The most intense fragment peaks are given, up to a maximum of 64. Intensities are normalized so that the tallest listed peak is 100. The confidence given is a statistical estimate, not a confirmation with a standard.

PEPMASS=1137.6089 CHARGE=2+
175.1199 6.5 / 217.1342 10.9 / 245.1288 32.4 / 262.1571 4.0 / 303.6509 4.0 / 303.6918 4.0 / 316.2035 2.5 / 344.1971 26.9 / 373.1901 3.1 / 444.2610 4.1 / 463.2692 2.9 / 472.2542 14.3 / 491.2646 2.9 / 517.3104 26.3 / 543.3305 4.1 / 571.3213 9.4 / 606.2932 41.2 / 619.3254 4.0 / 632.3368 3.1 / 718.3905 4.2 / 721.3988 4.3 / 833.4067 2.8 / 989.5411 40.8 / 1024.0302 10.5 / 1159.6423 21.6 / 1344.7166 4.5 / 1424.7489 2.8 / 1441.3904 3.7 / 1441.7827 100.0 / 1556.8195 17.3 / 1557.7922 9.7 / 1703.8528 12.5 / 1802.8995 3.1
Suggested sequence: AGVPFVFDPGQGLPLFDGATLR (99%)
Monoisotopic mass: 2273.1845 Da | Mass error: +8.3 ppm | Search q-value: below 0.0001 | Measured neutral mass: 2273.203 Da | Stretches of unproven order: A1-V3, P4-F5, G10-Q11, G12-L13, P14-F16, G18-L21
Fragment matches: y1 175.12, y5 517.31, y6 632.34, y9 989.54, y11 1159.64, y13 1344.72, y14 1441.78, y14(2+) 721.40, y15 1556.82, y16 1703.85, y19(2+) 1024.03, b5 472.25, b6 571.32, b7 718.39, b8 833.41, y14-NH3 1424.75, a5 444.26, a6 543.33, internal PF-CO 217.13, internal PF 245.13, internal VPF 344.20, internal PFVF 491.26, internal PFVFD 606.29

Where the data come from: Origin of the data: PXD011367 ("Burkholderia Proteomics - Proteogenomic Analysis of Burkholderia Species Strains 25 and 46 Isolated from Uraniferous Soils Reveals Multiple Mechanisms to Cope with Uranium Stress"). The sample originates from Burkholderia sp. H5.7(2011). Recorded for this sample: strain: SRS-46; genome: SAMN08567954; material: cells; treatment: untreated (no uranium); dose: 0 µM uranium; time: 1 day; medium: 4 M medium with 0.04% yeast extract. Digestion was done with trypsin. Instrument used: Q Exactive.